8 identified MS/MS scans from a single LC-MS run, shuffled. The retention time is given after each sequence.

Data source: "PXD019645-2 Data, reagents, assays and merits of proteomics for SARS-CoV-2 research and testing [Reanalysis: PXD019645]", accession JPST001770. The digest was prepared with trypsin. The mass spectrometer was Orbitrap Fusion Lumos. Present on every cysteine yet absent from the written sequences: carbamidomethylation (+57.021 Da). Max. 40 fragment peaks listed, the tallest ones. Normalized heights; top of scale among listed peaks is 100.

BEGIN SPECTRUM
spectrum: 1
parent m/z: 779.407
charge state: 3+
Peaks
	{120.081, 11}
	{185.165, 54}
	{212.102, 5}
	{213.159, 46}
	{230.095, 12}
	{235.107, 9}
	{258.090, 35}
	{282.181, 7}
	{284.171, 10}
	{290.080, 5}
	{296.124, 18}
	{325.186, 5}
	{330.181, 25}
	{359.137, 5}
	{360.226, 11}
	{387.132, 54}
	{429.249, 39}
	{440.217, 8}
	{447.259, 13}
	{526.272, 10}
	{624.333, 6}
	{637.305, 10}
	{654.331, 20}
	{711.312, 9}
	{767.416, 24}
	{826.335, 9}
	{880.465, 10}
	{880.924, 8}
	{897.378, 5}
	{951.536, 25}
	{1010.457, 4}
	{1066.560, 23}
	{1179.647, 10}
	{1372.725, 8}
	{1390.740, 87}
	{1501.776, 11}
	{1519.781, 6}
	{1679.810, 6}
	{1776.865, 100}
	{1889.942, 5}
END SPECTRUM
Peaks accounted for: imm. F 120.081, a2 185.165, int. PN 212.102, b2 213.159, int. PC-CO 230.095, int. FS 235.107, int. PC 258.090, y2 284.171, int. CE 290.080, int. PNL 325.186, b3 360.226, int. PCE 387.132, b4-H2O 429.249, b4 447.259, y4 526.272, int. PNLDAL 624.333, y5-NH3 637.305, y5 654.331, int. PCEPNL 711.312, y6 767.416, y8 951.536, y9 1066.560, y10 1179.647, y12-H2O 1372.725, y12 1390.740, y13-H2O 1501.776, y13 1519.781, y14 1679.810, y15 1776.865, y16 1889.942
Match: VIFSIPCEPNLDALIQNQHK
Confidence: secure
Not ruled out: -
Elution time: 15.0 minutes

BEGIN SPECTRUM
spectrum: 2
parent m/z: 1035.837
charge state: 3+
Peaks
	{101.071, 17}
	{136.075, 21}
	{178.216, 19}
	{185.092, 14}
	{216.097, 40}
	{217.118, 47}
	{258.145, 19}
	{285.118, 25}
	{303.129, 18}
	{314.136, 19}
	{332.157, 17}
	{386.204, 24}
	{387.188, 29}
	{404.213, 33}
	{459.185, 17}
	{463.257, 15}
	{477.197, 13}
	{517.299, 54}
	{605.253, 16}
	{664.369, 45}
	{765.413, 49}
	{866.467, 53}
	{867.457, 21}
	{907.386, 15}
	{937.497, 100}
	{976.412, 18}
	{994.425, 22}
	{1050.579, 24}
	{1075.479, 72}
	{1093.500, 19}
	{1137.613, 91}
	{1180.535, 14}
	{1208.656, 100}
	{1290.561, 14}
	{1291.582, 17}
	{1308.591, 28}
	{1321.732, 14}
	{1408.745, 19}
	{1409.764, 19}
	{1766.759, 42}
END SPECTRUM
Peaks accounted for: imm. Q 101.071, imm. Y 136.075, int. SQ 216.097, y2-H2O 258.145, int. SQS-H2O 285.118, int. SQS 303.129, b3-H2O 314.136, y3-H2O 386.204, y3-NH3 387.188, y3 404.213, int. TTFL 463.257, b4-H2O 477.197, y4 517.299, b5-H2O 605.253, y5 664.369, y6 765.413, y7 866.467, b7 907.386, y8 937.497, b8-H2O 976.412, b8 994.425, y9 1050.579, b9-H2O 1075.479, b9 1093.500, y10 1137.613, b10 1180.535, y11 1208.656, b11-H2O 1290.561, b11-NH3 1291.582, b11 1308.591, y12 1321.732, y13 1408.745, b16-H2O 1766.759
Match: ETTYQFHSVSQSSSQSLASLATTFLQEK
Confidence: secure
Not ruled out: -
Elution time: 15.2 minutes

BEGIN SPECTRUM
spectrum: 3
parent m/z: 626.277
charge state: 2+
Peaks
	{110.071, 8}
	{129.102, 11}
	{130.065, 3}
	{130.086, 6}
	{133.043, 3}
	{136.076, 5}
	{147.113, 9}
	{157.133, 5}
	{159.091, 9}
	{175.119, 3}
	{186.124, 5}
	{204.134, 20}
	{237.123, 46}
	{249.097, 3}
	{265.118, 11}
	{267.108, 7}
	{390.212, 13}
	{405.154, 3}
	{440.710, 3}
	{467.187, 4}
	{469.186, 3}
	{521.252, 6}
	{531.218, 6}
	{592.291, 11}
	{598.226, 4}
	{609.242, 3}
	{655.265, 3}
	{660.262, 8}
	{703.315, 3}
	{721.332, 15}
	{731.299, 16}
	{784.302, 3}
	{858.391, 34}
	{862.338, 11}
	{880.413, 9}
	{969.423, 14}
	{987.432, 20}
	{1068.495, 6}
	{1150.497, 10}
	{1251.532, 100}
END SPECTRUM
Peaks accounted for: imm. H 110.071, y1-H2O 129.102, y1-NH3 130.086, imm. Y 136.076, y1 147.113, imm. W 159.091, y2-H2O 186.124, y2 204.134, a2 237.123, int. EH-H2O 249.097, b2 265.118, int. EH 267.108, y3 390.212, int. EHEA 467.187, int. HEAM 469.186, y4 521.252, b4 531.218, y5 592.291, b5 660.262, y6-H2O 703.315, y6 721.332, b6 731.299, y7 858.391, b7 862.338, y8-H2O 969.423, y8 987.432, y9 1150.497
Match: TYEHEAMWGK
Confidence: secure
Not ruled out: -
Elution time: 6.0 minutes

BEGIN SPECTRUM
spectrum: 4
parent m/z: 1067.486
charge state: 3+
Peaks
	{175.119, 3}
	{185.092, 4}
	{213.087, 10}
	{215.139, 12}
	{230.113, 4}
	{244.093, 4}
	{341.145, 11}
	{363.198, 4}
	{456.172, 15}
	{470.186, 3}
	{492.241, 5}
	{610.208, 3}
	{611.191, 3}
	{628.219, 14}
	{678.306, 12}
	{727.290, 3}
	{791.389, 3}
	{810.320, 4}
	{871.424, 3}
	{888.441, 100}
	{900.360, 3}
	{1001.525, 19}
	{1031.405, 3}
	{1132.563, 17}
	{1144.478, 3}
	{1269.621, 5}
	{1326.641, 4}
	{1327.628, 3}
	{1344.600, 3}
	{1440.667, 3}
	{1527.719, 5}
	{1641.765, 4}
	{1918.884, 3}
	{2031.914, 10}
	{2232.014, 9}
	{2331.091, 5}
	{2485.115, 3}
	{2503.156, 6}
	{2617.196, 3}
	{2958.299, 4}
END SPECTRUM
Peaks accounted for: y1 175.119, int. PD-CO 185.092, int. PD 213.087, a2 215.139, int. DQ 244.093, int. PDQ 341.145, y3 363.198, int. PDQD 456.172, y4 492.241, int. PDQDGD 628.219, y6 678.306, y7 791.389, y8-NH3 871.424, y8 888.441, y9 1001.525, y10 1132.563, y11 1269.621, y12 1326.641, y14 1527.719, y15 1641.765, y18 2031.914, y20 2232.014, y21 2331.091, y23-H2O 2485.115, y23 2503.156, y27 2958.299
Match: ELPDQDGDVTVNFENSNGHMIPIGEESTR
Confidence: secure
Not ruled out: -
Elution time: 12.5 minutes

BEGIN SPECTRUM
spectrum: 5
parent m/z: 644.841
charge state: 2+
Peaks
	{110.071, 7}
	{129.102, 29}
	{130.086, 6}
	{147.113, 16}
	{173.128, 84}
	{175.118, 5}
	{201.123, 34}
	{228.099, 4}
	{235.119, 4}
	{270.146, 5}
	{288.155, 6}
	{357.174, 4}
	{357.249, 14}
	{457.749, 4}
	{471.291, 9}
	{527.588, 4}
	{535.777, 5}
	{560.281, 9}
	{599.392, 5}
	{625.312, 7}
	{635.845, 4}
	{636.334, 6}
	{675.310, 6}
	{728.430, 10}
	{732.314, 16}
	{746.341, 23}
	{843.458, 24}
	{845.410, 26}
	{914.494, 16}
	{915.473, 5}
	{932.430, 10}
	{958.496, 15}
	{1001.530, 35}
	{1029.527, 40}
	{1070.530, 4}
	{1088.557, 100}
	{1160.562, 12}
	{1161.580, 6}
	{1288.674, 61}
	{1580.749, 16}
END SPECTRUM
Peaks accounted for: y1-H2O 129.102, y1-NH3 130.086, y1 147.113, a2 173.128, b2 201.123, b3-H2O 270.146, b3 288.155, b4-H2O 357.174, y3 357.249, y8^2 457.749, y4 471.291, y10-H2O^2 535.777, y5 599.392, y6 728.430, y7 843.458, y8 914.494, b9 932.430, y9 1001.530, y10 1088.557, prec 1288.674
Match: SLSSADEKNPLK
Confidence: secure
Not ruled out: -
Elution time: 5.5 minutes

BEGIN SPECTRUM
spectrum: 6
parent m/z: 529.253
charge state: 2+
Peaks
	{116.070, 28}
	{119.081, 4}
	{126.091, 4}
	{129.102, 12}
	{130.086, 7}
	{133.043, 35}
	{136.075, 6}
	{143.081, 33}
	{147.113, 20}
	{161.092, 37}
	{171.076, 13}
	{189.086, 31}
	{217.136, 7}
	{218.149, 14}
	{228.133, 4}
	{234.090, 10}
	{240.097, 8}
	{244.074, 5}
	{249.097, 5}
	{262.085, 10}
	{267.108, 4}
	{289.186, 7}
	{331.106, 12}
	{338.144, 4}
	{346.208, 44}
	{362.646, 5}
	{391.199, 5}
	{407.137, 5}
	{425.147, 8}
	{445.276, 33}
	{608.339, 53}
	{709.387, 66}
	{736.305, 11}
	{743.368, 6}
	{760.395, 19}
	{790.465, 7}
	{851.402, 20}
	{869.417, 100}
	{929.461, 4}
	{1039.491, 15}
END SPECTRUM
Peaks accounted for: y1-H2O 129.102, y1-NH3 130.086, imm. C(cam) 133.043, imm. Y 136.075, int. AA 143.081, y1 147.113, a2 161.092, b2-H2O 171.076, b2 189.086, y2 218.149, int. VGA 228.133, int. TC-CO 234.090, int. TC-H2O 244.074, int. TC 262.085, y3 289.186, b3-H2O 331.106, y4 346.208, int. YVGA 391.199, int. CTY-H2O 407.137, int. CTY 425.147, y5 445.276, y6 608.339, y7 709.387, y8-H2O 851.402, y8 869.417
Match: STCTYVGAAK
Confidence: secure
Not ruled out: -
Elution time: 4.5 minutes

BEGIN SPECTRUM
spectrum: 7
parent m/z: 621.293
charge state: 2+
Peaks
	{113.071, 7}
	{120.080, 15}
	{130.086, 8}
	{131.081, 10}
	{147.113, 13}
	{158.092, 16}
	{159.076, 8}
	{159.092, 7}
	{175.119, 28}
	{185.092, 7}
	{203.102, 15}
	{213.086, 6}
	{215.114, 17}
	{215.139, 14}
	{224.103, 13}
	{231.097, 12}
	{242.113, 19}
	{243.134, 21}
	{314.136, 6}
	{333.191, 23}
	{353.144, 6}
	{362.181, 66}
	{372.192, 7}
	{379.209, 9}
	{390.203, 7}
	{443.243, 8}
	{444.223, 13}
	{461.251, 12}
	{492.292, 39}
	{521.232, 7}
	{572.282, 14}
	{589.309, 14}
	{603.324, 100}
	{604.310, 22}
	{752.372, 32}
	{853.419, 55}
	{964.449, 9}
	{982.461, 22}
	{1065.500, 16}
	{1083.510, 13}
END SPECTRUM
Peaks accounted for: y1-NH3 130.086, a2 131.081, y1 147.113, b2 159.076, imm. W 159.092, b3-H2O 242.113, y2 333.191, y3-H2O 443.243, y3-NH3 444.223, y3 461.251, int. TYQQ 521.232, y4-NH3 572.282, y4 589.309, y5 752.372, y6 853.419, y7-H2O 964.449, y7 982.461, y8-H2O 1065.500, y8 1083.510
Match: GTTETYQQWK
Confidence: secure
Not ruled out: -
Elution time: 6.3 minutes

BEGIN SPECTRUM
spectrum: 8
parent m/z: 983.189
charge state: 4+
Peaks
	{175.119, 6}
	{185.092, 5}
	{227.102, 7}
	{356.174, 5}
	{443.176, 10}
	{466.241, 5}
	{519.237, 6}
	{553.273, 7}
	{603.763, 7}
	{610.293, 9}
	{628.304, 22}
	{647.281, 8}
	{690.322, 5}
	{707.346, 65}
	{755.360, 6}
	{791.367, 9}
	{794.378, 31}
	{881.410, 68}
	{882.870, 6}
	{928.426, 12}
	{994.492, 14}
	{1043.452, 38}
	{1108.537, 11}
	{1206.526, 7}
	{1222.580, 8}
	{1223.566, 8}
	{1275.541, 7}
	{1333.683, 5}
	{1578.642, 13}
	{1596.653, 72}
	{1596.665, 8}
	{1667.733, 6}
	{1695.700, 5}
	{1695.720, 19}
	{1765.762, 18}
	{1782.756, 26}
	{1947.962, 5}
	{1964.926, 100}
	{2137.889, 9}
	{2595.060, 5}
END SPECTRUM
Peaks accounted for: y1 175.119, int. SP 185.092, int. PE 227.102, int. SPEE 443.176, y3 466.241, y4 553.273, b9^2 603.763, y5 610.293, b5 628.304, b10^2 647.281, y6-NH3 690.322, y6 707.346, b6 791.367, y7 794.378, y8 881.410, b15-H2O^2 882.870, b7 928.426, y9 994.492, b8 1043.452, y10 1108.537, b9 1206.526, y11 1222.580, b10-H2O 1275.541, b13-H2O 1578.642, b13 1596.653, a14 1667.733, b14 1695.720, b15 1782.756, b18 2137.889, b23 2595.060
Match: LRNEDYHDYSSTDVSPEESPSEGLNNLSSPGSYQR
Confidence: secure
Not ruled out: -
Elution time: 9.7 minutes